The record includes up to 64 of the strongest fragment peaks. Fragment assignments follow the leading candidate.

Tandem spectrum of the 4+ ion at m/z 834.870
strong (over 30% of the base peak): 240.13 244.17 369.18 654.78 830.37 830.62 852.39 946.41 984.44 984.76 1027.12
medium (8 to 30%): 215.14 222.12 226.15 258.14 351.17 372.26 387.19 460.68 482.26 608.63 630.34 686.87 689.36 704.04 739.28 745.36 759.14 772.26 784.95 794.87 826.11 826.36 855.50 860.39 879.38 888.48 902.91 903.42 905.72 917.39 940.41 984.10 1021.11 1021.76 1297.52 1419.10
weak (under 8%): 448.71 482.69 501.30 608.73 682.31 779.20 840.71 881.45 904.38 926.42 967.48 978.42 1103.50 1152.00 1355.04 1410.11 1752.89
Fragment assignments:
mz,ion
244.17,y_2
372.26,y_3
501.30,y_4
630.34,y_5
745.36,y_6
860.39,y_7
1103.50,y_9
902.91,y_15²⁺
840.71,y_21³⁺
917.39,y_23³⁺
1419.10,y_24²⁺
984.10,y_25³⁺
1027.12,y_26³⁺
258.14,b_2
387.19,b_3
946.41,b_8
826.36,b_21³⁺
226.15,y_2-H2O
1152.00,y_19-NH3²⁺
1410.11,y_24-H2O²⁺
240.13,b_2-H2O
369.18,b_3-H2O
482.26,b_4-H2O
830.37,prec-H2O⁴⁺
830.62,prec-NH3⁴⁺
903.42,y_15²⁺ iso1
Assignment: EKEISDDEAEEEKGEKEEEDKDDEEKPK
Est. probability: 0.99
Runners-up: none close
Mods: none
Elemental formula: C135H214N34O64
Monoisotopic mass: 3335.4536 Da
Backbone bonds with an ion: 14 of 27
Source protein: Heat shock protein HSP 90-beta (HSP90AB1, P08238)
Residues: 222-249
Protein's organism: Homo sapiens
Observed mass: 3335.451 Da
Residues the ladder does not order: E1-K2, A9-K13, G14-E19, D20-K21, P27-K28

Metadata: The sample was sourced from Homo sapiens. Sample conditions: material: monocyte culture supernatant (secretome); method: SDS-PAGE in-gel digest, nanoLC-MS/MS Q Exactive HCD, label-free. Proteolysis was carried out with trypsin. Note that fragmentation was by HCD.